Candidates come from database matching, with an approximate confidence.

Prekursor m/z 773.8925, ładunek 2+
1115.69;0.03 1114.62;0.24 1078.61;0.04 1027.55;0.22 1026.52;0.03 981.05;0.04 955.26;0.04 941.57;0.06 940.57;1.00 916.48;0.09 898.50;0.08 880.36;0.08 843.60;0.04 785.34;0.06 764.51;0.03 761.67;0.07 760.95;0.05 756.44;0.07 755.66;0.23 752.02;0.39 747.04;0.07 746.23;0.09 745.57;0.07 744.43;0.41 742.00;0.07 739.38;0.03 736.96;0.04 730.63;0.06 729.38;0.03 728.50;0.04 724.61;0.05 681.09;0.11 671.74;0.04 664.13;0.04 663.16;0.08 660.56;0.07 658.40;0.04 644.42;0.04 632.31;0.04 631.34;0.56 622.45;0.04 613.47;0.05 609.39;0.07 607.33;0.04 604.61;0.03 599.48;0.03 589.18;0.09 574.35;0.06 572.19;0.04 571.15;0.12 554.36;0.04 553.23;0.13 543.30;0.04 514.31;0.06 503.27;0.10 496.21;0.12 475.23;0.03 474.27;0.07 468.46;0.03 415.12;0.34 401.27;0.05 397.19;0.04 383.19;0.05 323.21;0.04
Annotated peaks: 503.27 -> y4, 574.35 -> y5, 631.34 -> y6, 744.43 -> y7, 843.60 -> y8, 940.57 -> y9, 1027.55 -> y10, 514.31 -> y10^2, 1114.62 -> y11, 681.09 -> y13^2, 607.33 -> b6, 916.48 -> b9, 415.12 -> b4-H2O, 589.18 -> b6-H2O, 785.34 -> b8-H2O, 898.50 -> b9-H2O, 1026.52 -> b11-H2O, 632.31 -> y6+i, 745.57 -> y7+i, 941.57 -> y9+i, 1115.69 -> y11+i
Proposed sequence: EGVM[+15.9949]SSPVLGADLQK - almost certain, 99%
Molecular formula: C65H111N17O24S; Mass error: -0.3 ppm; Backbone bonds with an ion: 9 of 14; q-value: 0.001; Observed mass: 1545.770 Da; Stretches of unproven order: E1-G2, V3-M4, D12-K15

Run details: Recorded for this sample: organism: groundwater microbial community; material: filtered groundwater biomass; setting: high-CO2 cold-water geyser groundwater; extract: SDS protein extract, in-gel tryptic digest. The enzyme used for digestion was trypsin. Measured on LTQ Orbitrap Elite (CID). Fragment m/z values are accurate only to about 0.5.